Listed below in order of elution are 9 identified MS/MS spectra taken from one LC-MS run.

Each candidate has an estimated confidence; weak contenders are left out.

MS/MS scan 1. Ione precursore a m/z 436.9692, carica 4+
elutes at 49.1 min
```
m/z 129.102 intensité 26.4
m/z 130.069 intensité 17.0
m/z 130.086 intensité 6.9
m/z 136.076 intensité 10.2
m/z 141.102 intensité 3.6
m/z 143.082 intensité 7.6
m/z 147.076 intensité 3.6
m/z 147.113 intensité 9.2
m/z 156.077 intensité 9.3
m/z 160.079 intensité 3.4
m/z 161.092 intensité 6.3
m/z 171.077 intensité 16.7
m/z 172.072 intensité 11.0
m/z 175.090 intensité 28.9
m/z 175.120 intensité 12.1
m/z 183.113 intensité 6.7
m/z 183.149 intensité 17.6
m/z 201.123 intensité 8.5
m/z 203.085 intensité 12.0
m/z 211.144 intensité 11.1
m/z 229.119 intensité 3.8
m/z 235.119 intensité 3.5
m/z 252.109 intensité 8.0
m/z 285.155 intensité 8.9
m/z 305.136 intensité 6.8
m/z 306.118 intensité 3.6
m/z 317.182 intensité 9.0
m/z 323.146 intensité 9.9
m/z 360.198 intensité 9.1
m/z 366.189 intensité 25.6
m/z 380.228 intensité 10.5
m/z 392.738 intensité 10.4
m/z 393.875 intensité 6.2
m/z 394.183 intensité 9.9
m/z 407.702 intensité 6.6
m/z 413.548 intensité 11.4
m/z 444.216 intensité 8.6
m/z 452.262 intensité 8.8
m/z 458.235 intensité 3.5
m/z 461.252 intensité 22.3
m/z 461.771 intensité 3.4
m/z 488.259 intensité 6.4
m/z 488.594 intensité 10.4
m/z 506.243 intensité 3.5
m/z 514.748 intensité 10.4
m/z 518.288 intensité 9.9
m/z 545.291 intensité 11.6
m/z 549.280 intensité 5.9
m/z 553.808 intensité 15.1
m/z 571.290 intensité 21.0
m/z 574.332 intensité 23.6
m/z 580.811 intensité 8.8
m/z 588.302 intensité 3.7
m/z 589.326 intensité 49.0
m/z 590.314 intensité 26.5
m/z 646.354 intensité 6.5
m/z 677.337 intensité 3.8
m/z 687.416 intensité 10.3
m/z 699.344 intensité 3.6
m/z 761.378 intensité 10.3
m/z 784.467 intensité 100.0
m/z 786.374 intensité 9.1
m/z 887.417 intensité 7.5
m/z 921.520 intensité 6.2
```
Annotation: y1-H2O (129.102) | y1-NH3 (130.086) | y1 (147.113) | y2-NH3 (201.123) | y8(2+) (444.216) | y5 (571.290) | y6 (699.344) | y7 (786.374) | y8 (887.417)
Potential peptides: {"QKLEEVMTSQSEHAK": "90%"}

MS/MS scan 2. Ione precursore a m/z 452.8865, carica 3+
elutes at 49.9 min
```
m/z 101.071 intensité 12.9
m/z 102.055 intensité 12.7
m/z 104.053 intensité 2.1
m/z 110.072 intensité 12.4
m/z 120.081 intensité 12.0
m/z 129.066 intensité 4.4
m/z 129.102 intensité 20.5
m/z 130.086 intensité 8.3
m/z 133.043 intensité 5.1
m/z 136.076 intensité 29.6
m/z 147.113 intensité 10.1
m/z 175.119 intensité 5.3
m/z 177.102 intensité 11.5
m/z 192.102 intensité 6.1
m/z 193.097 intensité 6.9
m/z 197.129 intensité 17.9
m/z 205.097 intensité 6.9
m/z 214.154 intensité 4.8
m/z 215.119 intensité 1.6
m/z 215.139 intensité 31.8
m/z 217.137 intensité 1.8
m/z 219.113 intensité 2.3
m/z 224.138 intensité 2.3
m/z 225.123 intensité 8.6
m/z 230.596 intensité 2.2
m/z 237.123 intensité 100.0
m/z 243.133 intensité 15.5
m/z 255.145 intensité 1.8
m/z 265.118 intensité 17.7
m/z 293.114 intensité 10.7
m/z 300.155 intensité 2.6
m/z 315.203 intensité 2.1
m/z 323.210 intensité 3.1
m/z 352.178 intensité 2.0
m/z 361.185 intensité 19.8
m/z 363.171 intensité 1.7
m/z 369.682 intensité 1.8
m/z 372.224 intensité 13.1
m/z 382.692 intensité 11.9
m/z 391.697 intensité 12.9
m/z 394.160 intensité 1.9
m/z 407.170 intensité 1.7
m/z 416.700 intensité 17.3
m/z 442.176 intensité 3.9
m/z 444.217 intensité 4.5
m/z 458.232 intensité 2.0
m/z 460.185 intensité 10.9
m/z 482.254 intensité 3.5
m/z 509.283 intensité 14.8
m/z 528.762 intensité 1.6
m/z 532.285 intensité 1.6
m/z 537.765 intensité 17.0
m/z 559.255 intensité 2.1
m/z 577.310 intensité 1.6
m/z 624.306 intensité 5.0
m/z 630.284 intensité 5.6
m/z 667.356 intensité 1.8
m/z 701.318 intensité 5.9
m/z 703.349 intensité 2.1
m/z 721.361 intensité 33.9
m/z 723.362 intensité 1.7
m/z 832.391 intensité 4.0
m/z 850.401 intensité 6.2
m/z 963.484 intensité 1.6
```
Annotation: imm E (102.055) | imm H (110.072) | y1-H2O (129.102) | y1-NH3 (130.086) | imm Y (136.076) | y1 (147.113) | int(EI-CO) (215.139) | int(EI-H2O) (225.123) | a2 (237.123) | int(EI) (243.133) | y5(2+) (255.145) | b2 (265.118) | int(YE) (293.114) | y3 (315.203) | y7-H2O(2+) (352.178) | y7(2+) (361.185) | y4 (372.224) | b3 (394.160) | int(PDHG) (407.170) | y8-H2O(2+) (416.700) | y5 (509.283) | y10-H2O(2+) (537.765) | y6 (624.306) | y7-H2O (703.349) | y7 (721.361) | y8-H2O (832.391) | y8 (850.401) | y9 (963.484)
Potential peptides: {"TYEIEPDHGPAK": "99%"}

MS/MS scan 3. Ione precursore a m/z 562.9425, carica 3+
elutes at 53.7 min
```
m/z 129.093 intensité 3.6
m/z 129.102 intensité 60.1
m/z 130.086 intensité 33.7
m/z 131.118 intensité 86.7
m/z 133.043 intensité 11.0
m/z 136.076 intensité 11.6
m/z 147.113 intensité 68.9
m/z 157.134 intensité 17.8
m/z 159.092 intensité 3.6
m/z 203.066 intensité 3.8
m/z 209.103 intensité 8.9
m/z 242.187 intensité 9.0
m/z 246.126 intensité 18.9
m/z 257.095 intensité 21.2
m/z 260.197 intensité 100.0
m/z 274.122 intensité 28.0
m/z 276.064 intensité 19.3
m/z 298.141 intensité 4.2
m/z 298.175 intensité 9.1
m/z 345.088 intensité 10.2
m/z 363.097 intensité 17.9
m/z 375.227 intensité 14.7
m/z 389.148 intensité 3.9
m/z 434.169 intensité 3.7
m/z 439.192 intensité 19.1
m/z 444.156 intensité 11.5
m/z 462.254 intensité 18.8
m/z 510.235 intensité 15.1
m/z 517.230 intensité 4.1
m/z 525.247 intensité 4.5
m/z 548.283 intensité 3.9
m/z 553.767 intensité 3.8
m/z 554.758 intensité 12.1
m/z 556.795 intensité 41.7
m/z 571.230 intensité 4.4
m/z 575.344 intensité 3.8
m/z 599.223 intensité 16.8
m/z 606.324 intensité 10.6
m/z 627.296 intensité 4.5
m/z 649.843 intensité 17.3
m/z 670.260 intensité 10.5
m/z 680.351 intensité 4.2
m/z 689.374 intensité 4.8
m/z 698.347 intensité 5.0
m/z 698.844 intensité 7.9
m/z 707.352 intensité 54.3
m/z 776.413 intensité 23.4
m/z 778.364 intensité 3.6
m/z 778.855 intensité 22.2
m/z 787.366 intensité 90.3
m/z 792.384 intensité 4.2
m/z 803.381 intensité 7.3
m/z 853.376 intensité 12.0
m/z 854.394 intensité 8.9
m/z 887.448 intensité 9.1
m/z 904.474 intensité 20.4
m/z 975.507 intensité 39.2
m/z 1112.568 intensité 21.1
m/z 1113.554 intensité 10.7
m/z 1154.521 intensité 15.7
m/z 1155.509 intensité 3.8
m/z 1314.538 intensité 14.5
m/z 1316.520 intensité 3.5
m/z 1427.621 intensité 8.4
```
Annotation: y1-H2O (129.102) | y1-NH3 (130.086) | imm C(cam) (133.043) | y1 (147.113) | int(DS) (203.066) | int(HA) (209.103) | y2-H2O (242.187) | a2 (246.126) | y2 (260.197) | b2 (274.122) | int(C(+57.02)D) (276.064) | int(C(+57.02)DS-H2O) (345.088) | int(C(+57.02)DS) (363.097) | y3 (375.227) | b3 (389.148) | int(DSVH) (439.192) | y4 (462.254) | y14(3+) (525.247) | y10(2+) (556.795) | y5 (575.344) | y11(2+) (606.324) | y12(2+) (649.843) | y6 (689.374) | y13-H2O(2+) (698.347) | y13-NH3(2+) (698.844) | y13(2+) (707.352) | y7 (776.413) | y14-H2O(2+) (778.364) | y14-NH3(2+) (778.855) | y14(2+) (787.366) | y8-NH3 (887.448) | y8 (904.474) | y9 (975.507) | y10 (1112.568) | b13 (1427.621)
Potential peptides: {"LC(+57.02)DSVHAQSNLSDIK": "99%"}

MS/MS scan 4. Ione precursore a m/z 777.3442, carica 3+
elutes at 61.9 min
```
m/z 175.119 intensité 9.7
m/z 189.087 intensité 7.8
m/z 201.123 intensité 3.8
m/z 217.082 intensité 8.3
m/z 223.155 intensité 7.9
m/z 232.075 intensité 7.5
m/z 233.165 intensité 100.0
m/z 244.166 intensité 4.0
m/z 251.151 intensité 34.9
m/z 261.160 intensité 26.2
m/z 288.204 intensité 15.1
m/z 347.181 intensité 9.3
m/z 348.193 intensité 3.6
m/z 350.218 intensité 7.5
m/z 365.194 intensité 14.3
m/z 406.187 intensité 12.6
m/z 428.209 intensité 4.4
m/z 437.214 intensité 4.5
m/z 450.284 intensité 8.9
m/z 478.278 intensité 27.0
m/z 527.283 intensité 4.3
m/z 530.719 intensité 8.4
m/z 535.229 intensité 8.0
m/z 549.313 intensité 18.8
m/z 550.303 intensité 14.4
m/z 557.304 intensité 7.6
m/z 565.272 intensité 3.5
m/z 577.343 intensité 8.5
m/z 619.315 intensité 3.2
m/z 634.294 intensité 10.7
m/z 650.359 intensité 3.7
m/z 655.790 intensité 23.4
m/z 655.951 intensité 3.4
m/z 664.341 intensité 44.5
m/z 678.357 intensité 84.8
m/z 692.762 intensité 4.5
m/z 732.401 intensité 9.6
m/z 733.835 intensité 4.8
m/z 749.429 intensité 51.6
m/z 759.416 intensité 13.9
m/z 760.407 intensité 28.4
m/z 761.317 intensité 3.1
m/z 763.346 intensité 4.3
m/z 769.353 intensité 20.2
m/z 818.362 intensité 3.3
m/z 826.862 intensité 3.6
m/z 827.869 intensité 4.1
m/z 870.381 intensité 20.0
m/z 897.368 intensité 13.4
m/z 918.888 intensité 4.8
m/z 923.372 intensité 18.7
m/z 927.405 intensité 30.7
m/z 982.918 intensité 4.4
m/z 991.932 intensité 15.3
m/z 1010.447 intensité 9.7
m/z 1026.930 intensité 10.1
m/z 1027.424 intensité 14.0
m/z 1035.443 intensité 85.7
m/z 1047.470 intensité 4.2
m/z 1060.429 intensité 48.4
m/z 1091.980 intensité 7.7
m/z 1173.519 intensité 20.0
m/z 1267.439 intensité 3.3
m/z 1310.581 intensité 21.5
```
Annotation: y1 (175.119) | int(SE-CO) (189.087) | int(LS) (201.123) | int(SE) (217.082) | int(IH-CO) (223.155) | int(AC(+57.02)) (232.075) | a2 (233.165) | int(IH) (251.151) | b2 (261.160) | b3 (348.193) | int(NIH) (365.194) | y3 (406.187) | int(NIHI) (478.278) | y8(2+) (530.719) | y4 (535.229) | y5 (634.294) | y10(2+) (655.790) | y6 (763.346) | y12(2+) (769.353) | y13-NH3(2+) (818.362) | y13(2+) (826.862) | y14(2+) (870.381) | y15-NH3(2+) (918.888) | y7 (923.372) | y15(2+) (927.405) | y16-H2O(2+) (982.918) | y16(2+) (991.932) | y17-NH3(2+) (1026.930) | y17-NH3(2+)+i (1027.424) | y17(2+) (1035.443) | y8 (1060.429) | y18(2+) (1091.980) | y9 (1173.519) | y10 (1310.581)
Potential peptides: {"FLSENSDNIHIHC(+57.02)EVEAC(+57.02)R": "90%"}

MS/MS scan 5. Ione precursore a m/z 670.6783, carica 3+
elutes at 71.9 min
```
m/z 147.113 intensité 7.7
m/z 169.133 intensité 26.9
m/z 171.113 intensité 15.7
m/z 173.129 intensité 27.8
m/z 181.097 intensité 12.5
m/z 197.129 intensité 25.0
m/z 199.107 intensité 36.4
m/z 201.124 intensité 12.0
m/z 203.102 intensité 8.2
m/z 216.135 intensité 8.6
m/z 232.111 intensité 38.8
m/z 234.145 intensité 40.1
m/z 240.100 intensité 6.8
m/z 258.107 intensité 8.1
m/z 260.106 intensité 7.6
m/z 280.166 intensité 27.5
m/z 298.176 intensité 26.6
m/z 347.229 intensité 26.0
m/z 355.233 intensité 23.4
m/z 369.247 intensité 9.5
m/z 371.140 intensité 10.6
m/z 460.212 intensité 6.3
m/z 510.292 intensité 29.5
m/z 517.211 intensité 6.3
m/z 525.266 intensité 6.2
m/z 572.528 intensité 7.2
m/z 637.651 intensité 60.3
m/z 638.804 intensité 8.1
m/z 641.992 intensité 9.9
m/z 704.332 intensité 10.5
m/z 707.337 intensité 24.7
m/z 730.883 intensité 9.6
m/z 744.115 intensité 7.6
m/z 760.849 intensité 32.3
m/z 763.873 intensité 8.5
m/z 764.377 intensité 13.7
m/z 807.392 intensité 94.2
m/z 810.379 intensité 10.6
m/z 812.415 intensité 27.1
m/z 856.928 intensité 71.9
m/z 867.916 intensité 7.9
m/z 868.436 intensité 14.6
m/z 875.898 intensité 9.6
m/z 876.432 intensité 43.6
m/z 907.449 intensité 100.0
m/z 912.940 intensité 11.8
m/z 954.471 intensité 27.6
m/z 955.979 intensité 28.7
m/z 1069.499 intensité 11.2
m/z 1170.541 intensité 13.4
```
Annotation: y1 (147.113) | a2 (169.133) | int(PT-CO) (171.113) | int(TV-CO) (173.129) | int(PT-H2O) (181.097) | b2 (197.129) | int(PT) (199.107) | int(TV) (201.124) | y2-H2O (216.135) | y2 (234.145) | b3-H2O (280.166) | b3 (298.176) | y3 (347.229) | y4 (510.292) | y17(3+) (637.651) | y12(2+) (707.337) | y13(2+) (763.873) | y13(2+)+i (764.377) | y14(2+) (807.392) | y15(2+) (856.928) | y16(2+) (907.449) | y8 (954.471) | y17(2+) (955.979) | y9 (1069.499) | y10 (1170.541)
Potential peptides: {"VPTVSIDKTDGC(+57.02)QVYLSK": "99%"}

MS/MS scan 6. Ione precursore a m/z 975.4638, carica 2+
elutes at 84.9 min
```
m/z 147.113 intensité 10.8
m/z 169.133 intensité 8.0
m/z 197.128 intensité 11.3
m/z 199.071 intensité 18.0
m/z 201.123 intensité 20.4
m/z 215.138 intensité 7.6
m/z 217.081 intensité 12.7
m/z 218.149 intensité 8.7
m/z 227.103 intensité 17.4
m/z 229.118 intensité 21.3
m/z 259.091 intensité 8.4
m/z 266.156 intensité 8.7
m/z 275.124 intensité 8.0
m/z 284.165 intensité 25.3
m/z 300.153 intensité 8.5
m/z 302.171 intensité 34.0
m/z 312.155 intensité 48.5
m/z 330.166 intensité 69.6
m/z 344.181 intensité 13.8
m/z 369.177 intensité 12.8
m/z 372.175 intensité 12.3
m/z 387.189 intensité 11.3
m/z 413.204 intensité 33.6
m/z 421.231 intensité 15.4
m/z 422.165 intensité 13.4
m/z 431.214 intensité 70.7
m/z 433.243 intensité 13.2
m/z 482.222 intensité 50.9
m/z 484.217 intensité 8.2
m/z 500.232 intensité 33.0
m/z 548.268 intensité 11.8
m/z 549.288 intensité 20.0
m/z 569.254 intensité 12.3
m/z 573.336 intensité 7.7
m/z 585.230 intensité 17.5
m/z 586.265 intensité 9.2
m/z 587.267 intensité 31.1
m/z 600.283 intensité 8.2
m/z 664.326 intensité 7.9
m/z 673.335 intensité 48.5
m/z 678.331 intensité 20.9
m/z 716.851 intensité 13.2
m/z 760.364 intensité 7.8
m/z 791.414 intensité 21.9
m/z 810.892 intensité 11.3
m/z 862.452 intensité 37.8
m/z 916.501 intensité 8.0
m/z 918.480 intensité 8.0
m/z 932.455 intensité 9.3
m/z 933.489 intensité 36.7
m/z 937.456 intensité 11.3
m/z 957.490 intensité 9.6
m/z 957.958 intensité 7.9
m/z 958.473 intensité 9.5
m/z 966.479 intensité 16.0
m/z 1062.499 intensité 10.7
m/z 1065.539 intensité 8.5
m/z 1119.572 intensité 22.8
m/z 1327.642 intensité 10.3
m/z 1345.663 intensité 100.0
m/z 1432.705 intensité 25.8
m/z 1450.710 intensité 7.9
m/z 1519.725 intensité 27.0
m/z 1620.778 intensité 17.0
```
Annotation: y1 (147.113) | int(LT-H2O) (197.128) | b2-H2O (199.071) | int(SL) (201.123) | int(LT) (215.138) | b2 (217.081) | int(PE) (227.103) | int(HH) (275.124) | a3 (302.171) | b3-H2O (312.155) | b3 (330.166) | b4-H2O (413.204) | y3 (421.231) | b4 (431.214) | int(PEWA) (484.217) | b5-H2O (500.232) | y4 (549.288) | b6-H2O (587.267) | y11-H2O(2+) (664.326) | y11(2+) (673.335) | y5 (678.331) | y12(2+) (716.851) | y13(2+) (760.364) | y6 (791.414) | y14(2+) (810.892) | y7 (862.452) | y8 (933.489) | y9 (1119.572) | y11-H2O (1327.642) | y11 (1345.663) | y12 (1432.705) | y13 (1519.725) | y14 (1620.778)
Potential peptides: {"(+42.01)-SSLTSSPEWAALEQHHK": "90%"}

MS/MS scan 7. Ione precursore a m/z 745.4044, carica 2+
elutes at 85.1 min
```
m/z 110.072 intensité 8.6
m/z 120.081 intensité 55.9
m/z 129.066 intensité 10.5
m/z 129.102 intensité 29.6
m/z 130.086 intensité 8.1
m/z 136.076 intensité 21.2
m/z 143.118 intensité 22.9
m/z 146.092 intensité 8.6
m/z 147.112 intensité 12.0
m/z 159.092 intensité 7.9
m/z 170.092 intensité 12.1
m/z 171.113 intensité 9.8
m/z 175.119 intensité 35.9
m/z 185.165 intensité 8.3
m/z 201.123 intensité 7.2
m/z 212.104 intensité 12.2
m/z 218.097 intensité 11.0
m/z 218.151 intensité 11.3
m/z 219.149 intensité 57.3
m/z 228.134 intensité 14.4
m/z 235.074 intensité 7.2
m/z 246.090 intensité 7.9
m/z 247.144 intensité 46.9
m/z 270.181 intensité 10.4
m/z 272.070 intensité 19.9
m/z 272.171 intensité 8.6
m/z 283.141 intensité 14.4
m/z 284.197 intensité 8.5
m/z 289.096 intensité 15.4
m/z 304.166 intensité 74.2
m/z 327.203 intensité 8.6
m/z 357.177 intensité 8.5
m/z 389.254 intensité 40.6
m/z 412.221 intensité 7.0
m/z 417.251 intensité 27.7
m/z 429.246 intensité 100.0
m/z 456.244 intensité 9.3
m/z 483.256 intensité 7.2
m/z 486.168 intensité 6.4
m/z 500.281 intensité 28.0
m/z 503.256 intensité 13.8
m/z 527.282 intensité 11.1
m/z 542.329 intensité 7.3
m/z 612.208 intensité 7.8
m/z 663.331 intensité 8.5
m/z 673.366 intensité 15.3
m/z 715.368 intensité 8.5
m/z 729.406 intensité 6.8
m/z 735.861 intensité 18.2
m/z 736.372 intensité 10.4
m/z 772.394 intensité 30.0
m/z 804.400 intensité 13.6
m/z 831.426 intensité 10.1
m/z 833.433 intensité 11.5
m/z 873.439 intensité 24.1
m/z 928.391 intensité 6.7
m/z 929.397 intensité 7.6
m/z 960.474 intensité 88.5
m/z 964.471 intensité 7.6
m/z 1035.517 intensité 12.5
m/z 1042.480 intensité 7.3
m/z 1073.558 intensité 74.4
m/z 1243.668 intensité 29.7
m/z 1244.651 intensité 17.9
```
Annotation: imm F (120.081) | int(GI-CO) (143.118) | int(GI) (171.113) | y1 (175.119) | int(IS) (201.123) | a2 (219.149) | b2 (247.144) | int(VGI) (270.181) | int(GII) (284.197) | b3 (304.166) | a4 (389.254) | b4 (417.251) | y4-NH3 (483.256) | y4 (500.281) | y6 (715.368) | y7 (772.394) | y8 (873.439) | y9 (960.474) | y10 (1073.558) | y12 (1243.668)
Potential peptides: {"FVGIISTGSQPLDR": "99%"}

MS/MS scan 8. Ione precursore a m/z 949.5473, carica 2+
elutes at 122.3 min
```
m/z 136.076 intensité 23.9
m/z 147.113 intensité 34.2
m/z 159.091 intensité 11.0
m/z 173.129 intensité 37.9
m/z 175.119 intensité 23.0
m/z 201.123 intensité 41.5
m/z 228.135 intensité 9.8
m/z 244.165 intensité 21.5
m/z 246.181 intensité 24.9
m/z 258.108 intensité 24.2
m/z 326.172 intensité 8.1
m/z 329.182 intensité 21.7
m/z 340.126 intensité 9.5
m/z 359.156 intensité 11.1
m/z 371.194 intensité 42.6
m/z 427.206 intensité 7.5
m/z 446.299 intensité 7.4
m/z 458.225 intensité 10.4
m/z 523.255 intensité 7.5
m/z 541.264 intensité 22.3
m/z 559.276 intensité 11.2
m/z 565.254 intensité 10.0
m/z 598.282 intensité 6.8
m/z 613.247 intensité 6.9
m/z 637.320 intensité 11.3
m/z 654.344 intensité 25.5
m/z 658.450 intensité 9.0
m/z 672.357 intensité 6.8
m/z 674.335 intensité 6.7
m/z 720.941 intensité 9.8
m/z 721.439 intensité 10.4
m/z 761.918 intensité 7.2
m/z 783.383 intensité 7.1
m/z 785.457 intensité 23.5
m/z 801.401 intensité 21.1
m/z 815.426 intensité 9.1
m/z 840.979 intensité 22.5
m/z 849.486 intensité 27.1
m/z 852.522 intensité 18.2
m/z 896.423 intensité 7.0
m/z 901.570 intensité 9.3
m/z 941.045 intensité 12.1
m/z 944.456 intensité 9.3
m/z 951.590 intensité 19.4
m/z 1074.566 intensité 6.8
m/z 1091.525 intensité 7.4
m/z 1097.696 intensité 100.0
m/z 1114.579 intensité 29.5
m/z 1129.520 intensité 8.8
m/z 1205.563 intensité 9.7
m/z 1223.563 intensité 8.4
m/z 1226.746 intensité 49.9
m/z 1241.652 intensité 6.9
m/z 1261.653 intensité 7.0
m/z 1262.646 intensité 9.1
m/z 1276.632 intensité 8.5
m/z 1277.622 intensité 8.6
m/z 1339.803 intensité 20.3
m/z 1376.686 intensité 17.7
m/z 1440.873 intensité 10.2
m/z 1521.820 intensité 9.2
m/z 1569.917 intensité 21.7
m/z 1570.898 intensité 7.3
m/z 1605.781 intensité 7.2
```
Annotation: y1 (147.113) | a2 (173.129) | b2 (201.123) | y2 (246.181) | int(QE) (258.108) | int(EPV) (326.172) | b3 (329.182) | int(QET) (359.156) | int(LQE) (371.194) | y4 (446.299) | b4 (458.225) | b5-H2O (541.264) | b5 (559.276) | b6-H2O (654.344) | y6 (658.450) | b6 (672.357) | y13(2+) (720.941) | y13(2+)+i (721.439) | b14-NH3(2+) (761.918) | b7-H2O (783.383) | y14(2+) (785.457) | b7 (801.401) | y15-NH3(2+) (840.979) | y15(2+) (849.486) | y8 (901.570) | precursor-NH3(2+) (941.045) | y10 (1097.696) | y11 (1226.746) | y12 (1339.803) | y13 (1440.873) | b14-H2O (1521.820) | y14 (1569.917)
Potential peptides: {"SLQETLEPVKDVLSLVK": "99%"}

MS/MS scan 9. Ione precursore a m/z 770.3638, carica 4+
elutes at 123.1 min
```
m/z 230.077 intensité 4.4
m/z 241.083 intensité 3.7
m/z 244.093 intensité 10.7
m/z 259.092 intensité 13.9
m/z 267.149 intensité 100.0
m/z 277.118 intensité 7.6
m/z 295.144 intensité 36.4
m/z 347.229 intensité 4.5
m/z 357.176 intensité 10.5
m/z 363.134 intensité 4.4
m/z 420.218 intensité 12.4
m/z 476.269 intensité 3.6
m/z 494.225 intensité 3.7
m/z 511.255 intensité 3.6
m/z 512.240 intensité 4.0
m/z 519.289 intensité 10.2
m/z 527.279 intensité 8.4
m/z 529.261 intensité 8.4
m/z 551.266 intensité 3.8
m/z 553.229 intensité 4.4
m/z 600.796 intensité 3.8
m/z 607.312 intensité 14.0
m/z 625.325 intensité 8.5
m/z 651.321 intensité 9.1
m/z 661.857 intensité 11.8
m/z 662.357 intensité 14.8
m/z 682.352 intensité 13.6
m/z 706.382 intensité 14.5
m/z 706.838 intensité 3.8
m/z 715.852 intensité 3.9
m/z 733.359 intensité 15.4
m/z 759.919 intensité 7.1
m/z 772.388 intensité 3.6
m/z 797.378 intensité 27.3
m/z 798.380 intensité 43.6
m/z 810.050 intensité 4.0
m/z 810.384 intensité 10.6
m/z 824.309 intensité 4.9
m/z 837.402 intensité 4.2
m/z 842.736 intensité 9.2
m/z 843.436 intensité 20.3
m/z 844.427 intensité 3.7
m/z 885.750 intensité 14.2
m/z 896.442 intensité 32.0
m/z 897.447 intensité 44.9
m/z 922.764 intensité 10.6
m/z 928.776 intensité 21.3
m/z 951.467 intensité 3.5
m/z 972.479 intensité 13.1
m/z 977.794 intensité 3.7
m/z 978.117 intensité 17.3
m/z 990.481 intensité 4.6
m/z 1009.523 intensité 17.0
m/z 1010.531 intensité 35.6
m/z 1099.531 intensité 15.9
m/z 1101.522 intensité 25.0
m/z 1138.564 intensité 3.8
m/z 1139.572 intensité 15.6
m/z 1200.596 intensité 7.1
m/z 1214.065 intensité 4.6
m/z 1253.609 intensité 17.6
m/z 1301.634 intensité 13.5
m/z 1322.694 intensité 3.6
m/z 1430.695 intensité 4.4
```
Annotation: int(ND) (230.077) | int(EE-H2O) (241.083) | int(EE) (259.092) | a2 (267.149) | int(FE) (277.118) | b2 (295.144) | y3 (347.229) | y4 (476.269) | y9(2+) (551.266) | b4 (553.229) | y10(2+) (600.796) | y5 (607.312) | y11(2+) (651.321) | y6 (706.382) | y12-H2O(2+) (706.838) | y12(2+) (715.852) | y19(3+) (733.359) | y13(2+) (772.388) | y22(3+) (842.736) | y7 (843.436) | y23(3+) (885.750) | y24(3+) (928.776) | y8 (972.479) | y25(3+) (977.794) | b25(3+) (978.117) | y19(2+) (1099.531) | y9 (1101.522) | y10 (1200.596) | y21(2+) (1214.065) | y11 (1301.634) | y12 (1430.695)
Potential peptides: {"FFEEVNDPAKNDELETVEEHVMESLK": "99%"}

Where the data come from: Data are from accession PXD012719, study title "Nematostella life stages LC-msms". Sample source (organism): Nematostella vectensis. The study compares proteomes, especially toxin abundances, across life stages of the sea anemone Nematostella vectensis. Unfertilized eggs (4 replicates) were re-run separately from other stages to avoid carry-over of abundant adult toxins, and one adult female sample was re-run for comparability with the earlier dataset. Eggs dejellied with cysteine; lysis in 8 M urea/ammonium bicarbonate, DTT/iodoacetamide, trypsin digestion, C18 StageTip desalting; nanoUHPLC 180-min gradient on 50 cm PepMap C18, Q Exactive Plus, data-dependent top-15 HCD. Digestion enzyme: trypsin. Precursor fragmentation: HCD.